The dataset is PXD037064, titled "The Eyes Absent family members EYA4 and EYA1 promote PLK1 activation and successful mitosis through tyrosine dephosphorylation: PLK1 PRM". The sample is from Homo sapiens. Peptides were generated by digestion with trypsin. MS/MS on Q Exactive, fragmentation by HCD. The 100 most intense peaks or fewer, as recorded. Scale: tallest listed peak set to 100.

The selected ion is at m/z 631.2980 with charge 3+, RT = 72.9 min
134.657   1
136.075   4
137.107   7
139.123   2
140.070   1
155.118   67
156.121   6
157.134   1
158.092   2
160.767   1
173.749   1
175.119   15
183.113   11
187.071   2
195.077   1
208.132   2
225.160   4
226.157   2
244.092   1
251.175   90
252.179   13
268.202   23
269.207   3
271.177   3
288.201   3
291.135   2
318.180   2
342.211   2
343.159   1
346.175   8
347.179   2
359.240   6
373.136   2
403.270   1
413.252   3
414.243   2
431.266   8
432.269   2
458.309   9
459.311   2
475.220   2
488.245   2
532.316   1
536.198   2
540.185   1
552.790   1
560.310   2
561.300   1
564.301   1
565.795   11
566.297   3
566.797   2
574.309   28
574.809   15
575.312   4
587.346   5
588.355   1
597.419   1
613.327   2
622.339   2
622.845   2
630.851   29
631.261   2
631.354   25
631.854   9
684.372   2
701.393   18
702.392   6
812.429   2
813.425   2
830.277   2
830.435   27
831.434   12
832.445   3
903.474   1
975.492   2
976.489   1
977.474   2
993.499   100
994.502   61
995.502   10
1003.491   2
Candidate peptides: none found